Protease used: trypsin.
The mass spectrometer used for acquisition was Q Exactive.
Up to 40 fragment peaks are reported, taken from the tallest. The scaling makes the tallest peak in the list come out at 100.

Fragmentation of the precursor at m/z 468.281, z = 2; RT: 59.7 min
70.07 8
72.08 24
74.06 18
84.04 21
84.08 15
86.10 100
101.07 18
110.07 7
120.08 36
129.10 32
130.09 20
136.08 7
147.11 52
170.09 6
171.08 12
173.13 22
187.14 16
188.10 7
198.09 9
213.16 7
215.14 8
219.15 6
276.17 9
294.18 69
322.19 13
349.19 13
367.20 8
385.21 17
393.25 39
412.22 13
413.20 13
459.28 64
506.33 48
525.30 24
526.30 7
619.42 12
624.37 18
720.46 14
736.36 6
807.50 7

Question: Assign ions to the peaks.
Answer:
147.11	y1
294.18	y2
393.25	y3
506.33	y4
619.42	y5
720.46	y6
807.50	y7
129.10	y1-H2O
130.09	y1-NH3
276.17	y2-H2O
198.09	b2-H2O
412.22	b4-H2O
413.20	b4-NH3
525.30	b5-H2O
624.37	b6-H2O
101.07	a1
188.10	a2
459.28	precursor-H2O²⁺
187.14	internal TI-CO
213.16	internal IV
215.14	internal TI
72.08	Imm-V
74.06	Imm-T
84.04	Imm-Q-NH3
84.08	Imm-K-NH3
86.10	Imm-L/I
120.08	Imm-F

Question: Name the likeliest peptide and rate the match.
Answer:
1) QSTIIVFK [99%]